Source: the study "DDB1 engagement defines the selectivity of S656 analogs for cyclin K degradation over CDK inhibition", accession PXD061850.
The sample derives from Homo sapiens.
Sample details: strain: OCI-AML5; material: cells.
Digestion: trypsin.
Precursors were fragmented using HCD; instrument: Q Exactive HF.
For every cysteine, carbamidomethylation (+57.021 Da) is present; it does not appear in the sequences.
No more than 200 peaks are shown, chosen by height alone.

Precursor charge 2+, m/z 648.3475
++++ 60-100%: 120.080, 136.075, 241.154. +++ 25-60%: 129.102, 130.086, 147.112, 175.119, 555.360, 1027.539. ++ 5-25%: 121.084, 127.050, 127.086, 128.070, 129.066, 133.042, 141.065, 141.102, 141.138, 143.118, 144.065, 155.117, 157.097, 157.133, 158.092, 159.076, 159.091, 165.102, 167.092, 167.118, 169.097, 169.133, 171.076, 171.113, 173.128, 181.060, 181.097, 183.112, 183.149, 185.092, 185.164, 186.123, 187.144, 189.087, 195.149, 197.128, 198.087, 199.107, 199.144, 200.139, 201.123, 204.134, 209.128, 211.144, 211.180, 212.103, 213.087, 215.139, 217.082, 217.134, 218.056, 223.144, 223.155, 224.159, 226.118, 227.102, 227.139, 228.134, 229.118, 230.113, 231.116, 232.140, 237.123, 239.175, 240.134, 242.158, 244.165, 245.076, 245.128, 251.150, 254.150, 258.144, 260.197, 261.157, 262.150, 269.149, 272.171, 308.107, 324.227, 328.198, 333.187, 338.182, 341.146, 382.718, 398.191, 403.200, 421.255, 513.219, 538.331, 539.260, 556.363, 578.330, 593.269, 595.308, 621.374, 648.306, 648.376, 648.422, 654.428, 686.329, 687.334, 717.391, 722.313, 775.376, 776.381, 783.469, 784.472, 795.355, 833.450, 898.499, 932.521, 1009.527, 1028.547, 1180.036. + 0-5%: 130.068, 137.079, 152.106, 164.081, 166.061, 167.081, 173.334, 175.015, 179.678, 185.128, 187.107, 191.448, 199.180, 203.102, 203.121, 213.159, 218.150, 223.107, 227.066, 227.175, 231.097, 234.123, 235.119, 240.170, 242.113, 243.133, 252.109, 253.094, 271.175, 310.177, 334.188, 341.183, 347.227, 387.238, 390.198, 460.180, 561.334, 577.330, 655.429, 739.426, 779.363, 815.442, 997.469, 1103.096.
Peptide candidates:
  (+26.02)-ELEDEVPILGR - 90%
Modifications: an acetaldehyde adduct on the N-terminus; Calculated monoisotopic mass: 1294.6769 Da; Error: +2.7 ppm; Cleavages seen: 7 of 10; From protein: Transport and Golgi organization protein 1 homolog (MIA3, Q5JRA6); Residues: 643-653; Precursor neutral mass: 1294.680 Da
Matched peaks:
175.12 y1 +R
232.14 y2 +G
555.36 y5 +PIL
654.43 y6 +V
783.47 y7 +E
898.50 y8 +D
1027.54 y9 +E
269.15 b2 +(+26.02)-EL
398.19 b3 +E
513.22 b4 +D
158.09 y1-17
328.20 y3-17
538.33 y5-17
1009.53 y9-18
128.07 a1
241.15 a2
324.23 int PIL
242.16 a2 M+1
556.36 y5 M+1
655.43 y6 M+1
784.47 y7 M+1
1028.55 y9 M+1